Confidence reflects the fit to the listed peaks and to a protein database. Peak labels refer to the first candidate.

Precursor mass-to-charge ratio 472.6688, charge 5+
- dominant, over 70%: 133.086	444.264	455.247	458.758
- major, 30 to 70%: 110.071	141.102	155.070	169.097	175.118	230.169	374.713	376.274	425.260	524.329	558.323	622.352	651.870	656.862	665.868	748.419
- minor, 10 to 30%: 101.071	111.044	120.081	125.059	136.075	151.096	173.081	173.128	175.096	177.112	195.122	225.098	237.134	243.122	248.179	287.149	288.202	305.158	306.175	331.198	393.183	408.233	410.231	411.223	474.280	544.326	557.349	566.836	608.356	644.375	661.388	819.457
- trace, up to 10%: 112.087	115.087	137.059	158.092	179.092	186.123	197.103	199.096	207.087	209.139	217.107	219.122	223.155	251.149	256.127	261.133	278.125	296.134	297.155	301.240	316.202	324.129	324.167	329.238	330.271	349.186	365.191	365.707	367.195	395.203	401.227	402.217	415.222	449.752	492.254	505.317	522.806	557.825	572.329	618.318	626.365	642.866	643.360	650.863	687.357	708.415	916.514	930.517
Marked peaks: 458.758 y8++ | 444.264 b2+ | 230.169 whole tag | 110.071 immonium H | 425.260 y3+ | 141.102 int. PA-CO | 665.868 b10++ | 524.329 y4+ | 175.118 y1+ | 656.862 b10-H2O++ | 622.352 b9++ | 374.713 y6++ | 558.323 b8++ | 169.097 int. PA | 748.419 y6+ | 120.081 immonium F | 331.198 y5++ | 225.098 int. SH | 410.231 y7++ | 819.457 y7+ | 557.349 b3+ | 661.388 y5+ | 306.175 y8+++ | 237.134 int. HV | 474.280 b6++ | 288.202 y2+ | 644.375 b4+ | 101.071 immonium Q | 408.233 y3-NH3+ | 329.238 b1+ | 296.134 int. ASH | 256.127 int. PAS | 251.149 int. HL | 197.103 int. SH-CO | 449.752 y8-H2O++ | 916.514 y8+ | 365.707 y6-H2O++ | 301.240 a1+ | 209.139 int. HV-CO | 223.155 int. HL-CO | 324.167 int. SHV | 401.227 y7-H2O++ | 492.254 int. PASHV | 930.517 b6-NH3+ | 395.203 int. ASHV | 278.125 int. ASH-H2O | 297.155 int. PAQ | 112.087 immonium R-NH3 | 158.092 y1-NH3+ | 522.806 b7++ | 207.087 int. SH-H2O | 626.365 b4-H2O+
Top candidate: (tmt)-VDLSFRPAQSLPASHVHLR [very high]
Modifications: a TMT 6/10/11-plex tag on the N-terminus
Mass error: -2.0 ppm
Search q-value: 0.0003
Measured neutral mass: 2358.308 Da

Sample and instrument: Sampled organism(s): Felis catus. Experimental condition: material: serum. The proteins had been digested by trypsin. Acquired on Q Exactive.